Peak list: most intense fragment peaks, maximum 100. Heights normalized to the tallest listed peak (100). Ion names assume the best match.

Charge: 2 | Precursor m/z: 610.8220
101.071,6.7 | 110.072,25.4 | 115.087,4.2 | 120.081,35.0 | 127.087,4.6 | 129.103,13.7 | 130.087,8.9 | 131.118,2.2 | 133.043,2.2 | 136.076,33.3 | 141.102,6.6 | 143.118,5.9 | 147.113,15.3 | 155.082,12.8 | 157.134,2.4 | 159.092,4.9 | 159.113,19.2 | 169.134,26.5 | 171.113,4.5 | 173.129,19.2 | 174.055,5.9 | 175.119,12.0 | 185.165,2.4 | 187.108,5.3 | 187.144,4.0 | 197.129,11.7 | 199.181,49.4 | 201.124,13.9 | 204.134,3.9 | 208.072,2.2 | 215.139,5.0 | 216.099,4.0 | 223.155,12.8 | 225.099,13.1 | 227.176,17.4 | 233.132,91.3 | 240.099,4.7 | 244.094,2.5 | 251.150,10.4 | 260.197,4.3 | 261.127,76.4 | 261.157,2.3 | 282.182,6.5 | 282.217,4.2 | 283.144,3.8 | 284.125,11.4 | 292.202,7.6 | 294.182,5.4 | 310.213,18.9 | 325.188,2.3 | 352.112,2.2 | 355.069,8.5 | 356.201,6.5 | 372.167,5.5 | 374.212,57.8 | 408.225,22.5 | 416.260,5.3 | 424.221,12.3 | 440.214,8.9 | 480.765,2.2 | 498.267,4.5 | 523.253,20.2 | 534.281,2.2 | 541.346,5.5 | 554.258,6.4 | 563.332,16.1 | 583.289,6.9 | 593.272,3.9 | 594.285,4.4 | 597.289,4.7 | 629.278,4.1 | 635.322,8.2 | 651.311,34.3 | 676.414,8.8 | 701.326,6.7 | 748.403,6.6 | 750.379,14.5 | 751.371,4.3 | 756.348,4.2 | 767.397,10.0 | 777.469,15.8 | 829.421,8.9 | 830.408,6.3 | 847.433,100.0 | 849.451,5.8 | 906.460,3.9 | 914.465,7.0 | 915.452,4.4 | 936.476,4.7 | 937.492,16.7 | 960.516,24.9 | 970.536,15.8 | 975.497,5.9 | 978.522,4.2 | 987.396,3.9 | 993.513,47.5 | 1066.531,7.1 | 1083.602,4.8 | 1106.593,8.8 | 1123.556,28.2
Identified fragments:
- y1 +K, 147.11
- y2 +F, 294.18
- y3 +N, 408.23
- y4 +D, 523.25
- y5 +A, 594.29
- y6 +G, 651.31
- y7 +V, 750.38
- y8 +P, 847.43
- y8^2+, 424.22
- y9 +L, 960.52
- y9^2+, 480.77
- b2 +M(ox)I, 261.13
- b3 +L, 374.21
- y1-H2O, 129.10
- y1-NH3, 130.09
- y8-H2O, 829.42
- y8-NH3, 830.41
- b2-CH4SO, 197.13
- b3-CH4SO, 310.21
- b3-H2O, 356.20
- a2, 233.13
- int IL-CO, 199.18
- int IL, 227.18
- int GAD, 244.09
- int PVGA, 325.19
- int PVGAD, 440.21
- int PVGADN, 554.26
- immonium F, 120.08
Leading candidate: M(ox)ILPVGADNFK
P(correct): 99%
Lower-ranked matches: none in contention
Modified residues: oxidation on M1
Elemental formula: C55H89N13O16S
Monoisotopic mass: 1219.6271 Da
Mass error: +1.9 ppm
Bond coverage: 9 of 10
Neutral mass: 1219.629 Da
Specificity: one end was not made by the enzyme

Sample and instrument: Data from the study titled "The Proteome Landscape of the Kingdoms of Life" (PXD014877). Sample conditions: organism: Gallus gallus; fraction: high-pH fraction 7. Digestion: trypsin. The measurements used Q Exactive as the mass spectrometer and HCD for fragmentation.